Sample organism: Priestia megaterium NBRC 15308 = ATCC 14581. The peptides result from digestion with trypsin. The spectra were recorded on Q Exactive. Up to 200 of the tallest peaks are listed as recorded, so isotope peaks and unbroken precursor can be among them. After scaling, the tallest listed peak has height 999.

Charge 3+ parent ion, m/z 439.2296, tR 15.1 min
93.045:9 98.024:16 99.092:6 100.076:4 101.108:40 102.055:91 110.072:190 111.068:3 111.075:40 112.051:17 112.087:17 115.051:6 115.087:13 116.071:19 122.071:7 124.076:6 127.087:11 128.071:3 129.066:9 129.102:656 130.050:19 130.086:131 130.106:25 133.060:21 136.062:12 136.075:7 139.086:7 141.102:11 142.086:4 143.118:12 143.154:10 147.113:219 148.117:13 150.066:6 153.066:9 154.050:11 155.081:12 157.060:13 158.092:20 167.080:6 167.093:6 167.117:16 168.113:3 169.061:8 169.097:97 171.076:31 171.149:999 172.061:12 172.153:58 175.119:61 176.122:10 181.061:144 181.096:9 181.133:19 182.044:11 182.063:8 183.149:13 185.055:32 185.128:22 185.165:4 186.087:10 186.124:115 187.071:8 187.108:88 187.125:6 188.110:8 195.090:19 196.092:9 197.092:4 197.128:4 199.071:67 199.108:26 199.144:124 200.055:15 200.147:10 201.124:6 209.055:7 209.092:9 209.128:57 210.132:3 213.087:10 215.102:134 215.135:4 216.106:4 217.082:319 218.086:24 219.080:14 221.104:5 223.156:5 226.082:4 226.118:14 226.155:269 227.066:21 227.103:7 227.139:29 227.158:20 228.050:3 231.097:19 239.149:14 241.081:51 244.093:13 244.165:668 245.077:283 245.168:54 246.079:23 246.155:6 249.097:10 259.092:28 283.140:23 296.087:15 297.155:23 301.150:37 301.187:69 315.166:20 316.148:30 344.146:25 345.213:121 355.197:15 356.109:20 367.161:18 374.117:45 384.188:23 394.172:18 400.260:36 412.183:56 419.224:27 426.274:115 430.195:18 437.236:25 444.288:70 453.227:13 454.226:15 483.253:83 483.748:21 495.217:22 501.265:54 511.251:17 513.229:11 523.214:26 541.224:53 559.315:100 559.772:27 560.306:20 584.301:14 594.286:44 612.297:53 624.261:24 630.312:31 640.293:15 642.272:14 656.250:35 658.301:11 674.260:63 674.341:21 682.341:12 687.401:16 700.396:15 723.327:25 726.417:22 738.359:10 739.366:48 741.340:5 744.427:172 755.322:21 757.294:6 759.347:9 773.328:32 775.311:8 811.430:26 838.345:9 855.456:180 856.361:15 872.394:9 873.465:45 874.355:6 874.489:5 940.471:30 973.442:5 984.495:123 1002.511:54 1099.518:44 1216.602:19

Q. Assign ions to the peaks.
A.
- 147.113: y1 +K
- 244.165: y2 +P
- 345.213: y3 +T
- 444.288: y4 +V
- 559.315: y5 +D
- 687.401: y6 +K
- 744.427: y7 +G
- 873.465: y8 +E
- 437.236: y8^2
- 1002.511: y9 +E
- 1216.602: y11 +VD
- 199.144: b2 +VV
- 872.394: b8
- 129.102: y1-18
- 130.086: y1-17
- 226.155: y2-18
- 227.139: y2-17
- 426.274: y4-18
- 726.417: y7-18
- 855.456: y8-18
- 984.495: y9-18
- 1099.518: y10-18
- 181.133: b2-18
- 739.366: b7-18
- 171.149: a2
- 169.061: int EG-18
- 181.096: int TP-18
- 186.124: int GK
- 187.071: int EG
- 187.108: int VD-28
- 199.108: int TP
- 201.124: int VT
- 215.102: int VD
- 217.082: int DE-28
- 227.066: int DE-18
- 231.097: int EE-28
- 241.081: int EE-18
- 245.077: int DE
- 259.092: int EE
- 297.155: int EGK-18
- 301.150: int GKD
- 315.166: int EGK
- 316.148: int DVT
- 344.146: int VDE
- 356.109: int DEE-18
- 374.117: int DEE
- 430.195: int EGKD
- 101.108: imm(K)
- 102.055: imm(E)
- 130.106: y1-18 M+1
- 148.117: y1 M+1
- 172.153: a2 M+1
- 187.125: int GK M+1
- 188.110: int VD-28 M+1
- 200.147: b2 M+1
- 216.106: int VD M+1
- 218.086: int DE-28 M+1
- 245.168: y2 M+1
- 246.079: int DE M+1

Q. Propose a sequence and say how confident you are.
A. VVDEEGKDVTPK [confident]

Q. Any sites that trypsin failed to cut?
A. The missed-cleavage count is 1, with no cut after K7.

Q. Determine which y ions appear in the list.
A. y1, y2, y3, y4, y5, y6, y7, y8, y9 and y11.

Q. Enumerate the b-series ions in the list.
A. b2 and b8.